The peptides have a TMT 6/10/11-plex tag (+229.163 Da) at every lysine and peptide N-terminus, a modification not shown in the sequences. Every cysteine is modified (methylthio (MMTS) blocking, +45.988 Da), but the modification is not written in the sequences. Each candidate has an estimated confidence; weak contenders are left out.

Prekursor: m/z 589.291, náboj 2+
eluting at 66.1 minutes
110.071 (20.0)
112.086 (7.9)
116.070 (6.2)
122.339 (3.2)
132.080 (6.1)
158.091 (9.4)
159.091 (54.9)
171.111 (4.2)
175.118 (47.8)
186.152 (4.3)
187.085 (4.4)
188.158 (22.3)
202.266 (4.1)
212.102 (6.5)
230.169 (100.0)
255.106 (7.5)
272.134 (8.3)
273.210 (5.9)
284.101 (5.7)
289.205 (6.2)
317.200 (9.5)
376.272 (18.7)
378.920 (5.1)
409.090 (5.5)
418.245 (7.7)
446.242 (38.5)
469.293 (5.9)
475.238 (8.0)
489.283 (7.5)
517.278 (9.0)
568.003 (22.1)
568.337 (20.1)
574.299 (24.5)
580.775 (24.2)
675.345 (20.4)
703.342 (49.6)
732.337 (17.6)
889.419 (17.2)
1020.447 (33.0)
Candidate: SEAGEWNR, 0.99
PTMs: only the fixed ones
Theoretical neutral mass: 1176.5726 Da
Bonds covered: 7 of 7
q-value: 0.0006
Observed mass: 1176.567 Da
Order not fixed by the main ion series: none
Peak identities: 175.118 (y1), 475.238 (y3), 732.337 (y6), 317.200 (b1), 446.242 (b2), 517.278 (b3), 574.299 (b4), 703.342 (b5), 889.419 (b6), 158.091 (y1-NH3), 272.134 (y2-NH3), 289.205 (a1), 418.245 (a2), 489.283 (a3), 675.345 (a5), 580.775 (precursor-NH3++), 112.086 (immonium R-NH3), 159.091 (immonium W), 230.169 (cleaved tag)

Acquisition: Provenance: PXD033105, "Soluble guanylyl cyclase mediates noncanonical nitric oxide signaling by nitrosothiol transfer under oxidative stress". The study covers Mus musculus and Rattus norvegicus. Cleaved with trypsin. The mass spectrometer was Q Exactive HF.